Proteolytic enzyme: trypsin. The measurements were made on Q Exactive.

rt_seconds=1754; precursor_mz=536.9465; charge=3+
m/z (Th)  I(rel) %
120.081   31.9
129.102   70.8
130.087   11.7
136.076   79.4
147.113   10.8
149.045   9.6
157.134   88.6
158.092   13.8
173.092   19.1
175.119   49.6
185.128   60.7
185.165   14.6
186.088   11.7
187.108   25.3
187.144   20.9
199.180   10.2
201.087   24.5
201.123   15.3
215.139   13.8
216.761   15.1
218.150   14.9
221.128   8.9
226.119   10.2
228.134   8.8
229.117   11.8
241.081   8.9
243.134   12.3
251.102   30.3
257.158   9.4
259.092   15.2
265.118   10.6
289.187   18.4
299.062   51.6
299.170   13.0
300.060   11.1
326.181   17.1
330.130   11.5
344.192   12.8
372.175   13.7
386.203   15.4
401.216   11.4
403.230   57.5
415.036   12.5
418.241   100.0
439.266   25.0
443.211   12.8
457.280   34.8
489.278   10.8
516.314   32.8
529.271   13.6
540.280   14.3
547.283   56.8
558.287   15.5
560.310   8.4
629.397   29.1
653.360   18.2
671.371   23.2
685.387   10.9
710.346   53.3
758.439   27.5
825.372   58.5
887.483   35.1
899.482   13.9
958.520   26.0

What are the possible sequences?
DVKGGTIIDYEGSVR
Probability: 99%
Next best: none close

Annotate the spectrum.
175.119 y1 +R; 418.241 y4 +GSV; 547.283 y5 +E; 710.346 y6 +Y; 825.372 y7 +D; 558.287 b6; 671.371 b7 +I; 899.482 b9 +ID; 158.092 y1-17; 257.158 y2-17; 344.192 y3-17; 401.216 y4-17; 529.271 y5-18; 540.280 b6-18; 653.360 b7-18; 187.108 a2; 136.076 imm Y

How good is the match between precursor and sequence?
The calculated m/z is 536.9458, so the error is +1.3 ppm.

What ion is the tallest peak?
The identity of the m/z 418.241 peak is y4: the last 4 residues (GSVR), charge 1+.

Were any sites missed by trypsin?
Number missed: 1, directly after K3.

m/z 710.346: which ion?
m/z 710.346 = y6; the last 6 residues (YEGSVR), charge 1+.